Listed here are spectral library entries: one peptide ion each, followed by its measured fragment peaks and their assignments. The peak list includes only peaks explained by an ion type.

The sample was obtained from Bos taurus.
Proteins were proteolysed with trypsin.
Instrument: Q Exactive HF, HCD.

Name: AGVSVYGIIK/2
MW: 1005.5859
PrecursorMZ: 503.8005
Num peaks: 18
129.065 10 b2
129.102 43 y1-H2O
130.085 17 y1-NH3
136.074 14 Y immonium
147.113 45 y1
228.135 13 b3
242.187 14 y2-H2O
260.197 81 y2
297.154 10 b4-H2O
297.192 15 y5^2
315.164 19 b4
407.190 25 internal SVYG
430.301 24 y4
593.370 86 y5
692.433 30 y6
747.403 10 b8
779.465 100 y7
935.546 11 y9
Confidence: 99%

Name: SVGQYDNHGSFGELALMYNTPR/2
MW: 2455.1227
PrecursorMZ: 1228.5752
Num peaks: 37
110.071 14 H immonium
159.112 9 a2
175.119 25 y1
186.086 11 internal GQ
187.108 9 b2
230.079 14 internal DN
255.146 8 y2-NH3
272.172 14 y2
487.267 10 y4
535.250 14 b5
650.328 31 y5
781.363 35 y6
846.907 12 y15^2
847.408 18 y15^2 iso1
894.442 20 y7
901.383 29 b8
903.945 12 y16^2
958.416 15 b9
961.455 10 y17^2
965.495 23 y8
1042.978 21 y18^2
1078.575 23 y9
1135.526 38 y20^2
1185.042 10 y21^2
1192.503 11 b11
1219.566 37 precursor-H2O^2
1220.060 87 precursor-NH3^2
1264.639 43 y11
1411.709 24 y12
1498.749 31 y13
1534.694 7 a15
1555.749 100 y14
1562.715 18 b15
1675.773 14 b16
1692.823 23 y15
1806.873 18 y16
1921.895 9 y17
Confidence: 99%

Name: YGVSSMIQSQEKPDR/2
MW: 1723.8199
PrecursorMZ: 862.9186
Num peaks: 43
136.075 9 Y immonium
175.119 75 y1
187.108 10 internal VS
221.092 48 b2
242.149 6 internal IQ
244.129 12 internal GVS
288.099 7 internal SSM-H2O
290.143 14 y2
306.110 9 internal SSM
320.157 13 b3
387.199 82 y3
389.182 9 b4-H2O
407.188 11 b4
476.209 7 b5-H2O
515.293 31 y4
550.785 11 y9^2
597.269 8 a6
607.246 14 b6-H2O
616.304 7 y10^2
625.259 8 b6
644.329 16 y5
659.821 20 y11^2
703.336 38 y12^2
710.349 7 a7
720.330 7 b7-H2O
738.336 9 b7
752.867 12 y13^2
772.389 20 y6
781.378 12 y14^2
853.909 14 precursor-H2O^2
854.399 19 precursor-NH3^2
859.427 68 y7
969.471 17 y8-H2O
970.464 24 y8-NH3
987.484 100 y8
1083.540 6 y9-NH3
1100.564 70 y9
1214.587 6 y10-NH3
1231.604 47 y10
1318.633 44 y11
1405.680 59 y12
1550.703 7 b14
1561.762 8 y14
Confidence: 99%

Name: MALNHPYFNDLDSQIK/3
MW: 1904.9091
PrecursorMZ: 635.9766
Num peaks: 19
110.071 100 H immonium
120.081 27 F immonium
129.102 29 y1-H2O
130.086 23 y1-NH3
136.076 26 Y immonium
147.113 43 y1
175.090 37 a2
203.085 15 b2
260.197 33 y2
365.192 9 internal LNH
475.291 16 y4
567.270 8 b5
590.309 21 y5
670.341 9 y11^2
703.402 10 y6
818.425 11 y7
932.469 8 y8
1079.529 10 y9
1339.658 20 y11
Confidence: 99%